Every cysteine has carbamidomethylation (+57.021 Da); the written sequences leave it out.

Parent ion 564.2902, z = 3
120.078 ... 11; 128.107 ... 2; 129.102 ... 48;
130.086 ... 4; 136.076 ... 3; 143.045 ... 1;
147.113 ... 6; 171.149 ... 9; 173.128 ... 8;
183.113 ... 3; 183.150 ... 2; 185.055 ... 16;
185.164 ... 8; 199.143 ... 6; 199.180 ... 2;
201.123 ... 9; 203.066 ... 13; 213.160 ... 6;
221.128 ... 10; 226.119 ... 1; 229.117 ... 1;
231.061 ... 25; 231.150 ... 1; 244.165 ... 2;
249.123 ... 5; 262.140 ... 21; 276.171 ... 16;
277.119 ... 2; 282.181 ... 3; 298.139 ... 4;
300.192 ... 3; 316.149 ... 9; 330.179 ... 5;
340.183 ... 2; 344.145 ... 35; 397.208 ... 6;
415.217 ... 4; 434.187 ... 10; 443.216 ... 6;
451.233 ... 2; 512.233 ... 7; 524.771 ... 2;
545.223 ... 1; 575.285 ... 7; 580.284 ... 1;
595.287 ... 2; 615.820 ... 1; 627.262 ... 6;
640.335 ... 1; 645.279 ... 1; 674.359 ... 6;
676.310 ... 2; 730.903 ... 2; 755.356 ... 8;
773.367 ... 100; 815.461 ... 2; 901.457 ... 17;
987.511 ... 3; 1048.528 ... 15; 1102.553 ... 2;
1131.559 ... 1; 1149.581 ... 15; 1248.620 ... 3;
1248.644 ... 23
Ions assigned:
mz,ion
129.102,y1-H2O
130.086,y1-NH3
147.113,y1
171.149,internal VV-CO
173.128,internal VT-CO
183.113,internal VT-H2O
185.164,internal LV-CO
199.143,internal VV
201.123,internal VT
203.066,a2
213.160,internal LV
221.128,internal TF-CO
229.117,internal DL
231.061,b2
249.123,internal TF
262.140,y2
276.171,internal FK
282.181,internal VVT-H2O
300.192,internal VVT
316.149,a3
340.183,internal PLE
344.145,b3
397.208,internal PLEG
415.217,a4
434.187,y4
443.216,b4
451.233,y8^2
512.233,internal PLEGD
524.771,y9^2
545.223,y5-H2O
575.285,y10^2
615.820,y11-H2O^2
627.262,internal PLEGDD
674.359,y12^2
676.310,y6
730.903,y13^2
755.356,y7-H2O
773.367,y7
901.457,y8
1048.528,y9
1131.559,y10-H2O
1149.581,y10
1248.644,y11
Ranked matches:
  DDLVVTFKPLEGDDK (99%)
PTMs: none | Calculated monoisotopic mass: 1689.8461 Da | Precursor mass error: +1.6 ppm | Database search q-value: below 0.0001 | Taxon: Sordaria macrospora | Observed mass: 1689.849 Da | Order taken from the database: L10-E11, G12-D13

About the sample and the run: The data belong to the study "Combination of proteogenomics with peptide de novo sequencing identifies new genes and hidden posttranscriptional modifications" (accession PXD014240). The sample was taken from Sordaria macrospora. Sample details: strain: R19027 (wild type); genotype: wild type; genome: PRJNA391581; material: mycelium; time: 7 days; medium: BMM liquid medium; method: trypsin digestion, pH 8. Proteins were cut into peptides with trypsin.